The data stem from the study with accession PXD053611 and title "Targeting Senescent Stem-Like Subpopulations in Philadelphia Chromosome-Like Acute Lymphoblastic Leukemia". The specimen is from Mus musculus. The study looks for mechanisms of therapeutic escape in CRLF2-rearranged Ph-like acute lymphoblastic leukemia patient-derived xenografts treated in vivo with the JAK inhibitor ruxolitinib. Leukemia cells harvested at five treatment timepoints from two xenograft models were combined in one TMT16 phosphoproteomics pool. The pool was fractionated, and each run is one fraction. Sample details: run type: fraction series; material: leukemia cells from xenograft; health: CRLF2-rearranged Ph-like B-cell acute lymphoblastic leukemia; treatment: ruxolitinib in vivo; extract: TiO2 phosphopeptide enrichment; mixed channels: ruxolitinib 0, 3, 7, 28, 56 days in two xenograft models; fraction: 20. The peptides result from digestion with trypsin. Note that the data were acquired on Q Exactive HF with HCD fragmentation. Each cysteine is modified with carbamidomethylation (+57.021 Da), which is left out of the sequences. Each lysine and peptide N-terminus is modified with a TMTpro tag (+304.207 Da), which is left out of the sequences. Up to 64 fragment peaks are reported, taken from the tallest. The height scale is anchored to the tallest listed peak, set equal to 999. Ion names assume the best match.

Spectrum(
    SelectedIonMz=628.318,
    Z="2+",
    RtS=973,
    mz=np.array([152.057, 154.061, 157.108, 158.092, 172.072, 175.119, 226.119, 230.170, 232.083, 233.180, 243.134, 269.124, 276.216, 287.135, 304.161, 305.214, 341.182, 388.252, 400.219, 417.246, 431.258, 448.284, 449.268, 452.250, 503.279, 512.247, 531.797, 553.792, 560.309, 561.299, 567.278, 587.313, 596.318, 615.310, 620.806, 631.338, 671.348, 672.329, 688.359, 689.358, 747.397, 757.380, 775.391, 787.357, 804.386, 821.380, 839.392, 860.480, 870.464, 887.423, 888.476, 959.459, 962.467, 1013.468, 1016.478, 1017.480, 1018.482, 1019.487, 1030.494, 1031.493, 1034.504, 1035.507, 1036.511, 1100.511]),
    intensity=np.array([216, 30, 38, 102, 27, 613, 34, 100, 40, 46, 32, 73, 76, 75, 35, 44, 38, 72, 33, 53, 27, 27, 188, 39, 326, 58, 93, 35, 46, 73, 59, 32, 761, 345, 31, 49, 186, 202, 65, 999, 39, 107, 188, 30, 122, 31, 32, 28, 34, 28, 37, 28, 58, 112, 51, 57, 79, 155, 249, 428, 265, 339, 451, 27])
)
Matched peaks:
ion	m/z
y1-H2O	157.108
y1-NH3	158.092
y1	175.119
y2-NH3	287.135
y2	304.161
cleaved tag	305.214
y3-NH3	400.219
y3	417.246
b1	452.250
b2-CH4SO	503.279
y5	561.299
b2	567.278
parent-CH4SO^2	596.318
b3-CH4SO	631.338
y6-H2O	671.348
y6-NH3	672.329
b4-CH4SO	688.359
y6	689.358
b5-CH4SO	775.391
y7-NH3	787.357
y7	804.386
b5-H2O	821.380
b5	839.392
b6-CH4SO	888.476
Top candidate: M[+15.9949]DQGSIER
Reliability: 99%
Other contenders: n/a
Chemical formula: C44[13C]7H87N13[15N]2O19S
Monoisotopic mass: 1254.6199 Da
Matched intensity: 50%
Source protein: Nipped-B-like protein (Nipbl, Q6KCD5)
Protein positions: 1623-1630
Taxon: Mus musculus
Residues whose order the peaks leave open: G4-S5